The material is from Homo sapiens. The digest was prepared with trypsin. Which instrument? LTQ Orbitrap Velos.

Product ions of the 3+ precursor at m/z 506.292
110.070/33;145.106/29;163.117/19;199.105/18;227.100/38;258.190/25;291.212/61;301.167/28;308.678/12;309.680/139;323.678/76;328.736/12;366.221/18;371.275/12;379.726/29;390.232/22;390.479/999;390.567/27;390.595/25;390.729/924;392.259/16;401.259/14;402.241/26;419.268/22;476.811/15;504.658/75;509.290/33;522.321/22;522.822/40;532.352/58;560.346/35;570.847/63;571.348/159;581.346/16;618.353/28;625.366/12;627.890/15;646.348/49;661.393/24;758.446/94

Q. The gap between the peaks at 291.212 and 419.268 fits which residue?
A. Between the peaks lies a gap of 128.056, matching glutamine (Q), for which the residue mass is 128.059.

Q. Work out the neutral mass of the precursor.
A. The calculation (m/z − 1.00728) × 3 returns 1515.854 Da.

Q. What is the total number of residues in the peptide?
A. A total of 10 residues.

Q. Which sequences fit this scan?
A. [iTRAQ4plex]-IHNHLPEIQK[iTRAQ4plex] (prob. 90%)

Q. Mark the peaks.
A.
- 110.070: immonium H
- 145.106: tag ion
- 258.190: b1
- 291.212: y1
- 323.678: b4²⁺
- 379.726: y5²⁺
- 401.259: y2-H2O
- 402.241: y2-NH3
- 419.268: y2
- 509.290: b3
- 532.352: y3
- 618.353: a4
- 646.348: b4
- 661.393: y4
- 758.446: y5

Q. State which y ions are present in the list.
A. y1, y2, y3, y4 and y5.

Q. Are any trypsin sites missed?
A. The peptide contains none.

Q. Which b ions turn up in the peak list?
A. b1, b3 and b4.